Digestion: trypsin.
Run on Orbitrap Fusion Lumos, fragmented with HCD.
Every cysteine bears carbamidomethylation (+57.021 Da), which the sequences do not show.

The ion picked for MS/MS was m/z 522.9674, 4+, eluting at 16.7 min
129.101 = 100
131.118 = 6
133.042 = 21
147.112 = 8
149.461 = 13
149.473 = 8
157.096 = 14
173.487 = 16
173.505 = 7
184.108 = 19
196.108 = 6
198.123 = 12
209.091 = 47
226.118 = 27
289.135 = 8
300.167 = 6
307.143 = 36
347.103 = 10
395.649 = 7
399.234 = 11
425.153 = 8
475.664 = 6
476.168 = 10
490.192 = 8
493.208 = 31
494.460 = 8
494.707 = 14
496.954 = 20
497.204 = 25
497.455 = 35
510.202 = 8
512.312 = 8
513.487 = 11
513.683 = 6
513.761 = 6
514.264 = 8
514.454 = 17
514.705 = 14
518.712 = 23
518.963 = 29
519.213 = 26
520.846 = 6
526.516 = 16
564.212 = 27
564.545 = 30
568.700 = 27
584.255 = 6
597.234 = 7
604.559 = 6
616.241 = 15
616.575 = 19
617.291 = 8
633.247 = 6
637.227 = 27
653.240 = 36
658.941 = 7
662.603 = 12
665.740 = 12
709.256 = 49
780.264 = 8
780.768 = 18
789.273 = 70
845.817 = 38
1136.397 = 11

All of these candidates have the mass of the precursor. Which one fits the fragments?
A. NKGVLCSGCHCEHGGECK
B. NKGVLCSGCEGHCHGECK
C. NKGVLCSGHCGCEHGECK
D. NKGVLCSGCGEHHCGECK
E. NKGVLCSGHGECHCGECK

E, NKGVLCSGHGECHCGECK. Matched b and y ions: 17 for A, 18 for B, 19 for C, 19 for D and 22 for E.

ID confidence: very high, 99%
Peak assignments:
y1-H2O+ 129.101
immonium C(cam) 133.042
y1+ 147.112
int. GV 157.096
b2-NH3+ 226.118
y2-H2O+ 289.135
b3+ 300.167
y2+ 307.143
int. GEC 347.103
y6++ 395.649
b4+ 399.234
y10+++ 425.153
y7++ 475.664
y4+ 493.208
y17++++ 494.460
y17++++ M+1 494.707
b5+ 512.312
precursor-NH3++++ 518.712
precursor-NH3++++ M+1 518.963
precursor-NH3++++ M+2 519.213
y13+++ 526.516
y14+++ 564.212
y14+++ M+1 564.545
y9++ 568.700
y15+++ 597.234
y16+++ 616.241
y16+++ M+1 616.575
y10++ 637.227
y5+ 653.240
y17+++ 658.941
y11++ 665.740
y12++ 709.256
y13-H2O++ 780.264
y13-NH3++ 780.768
y13++ 789.273
y14++ 845.817
y9+ 1136.397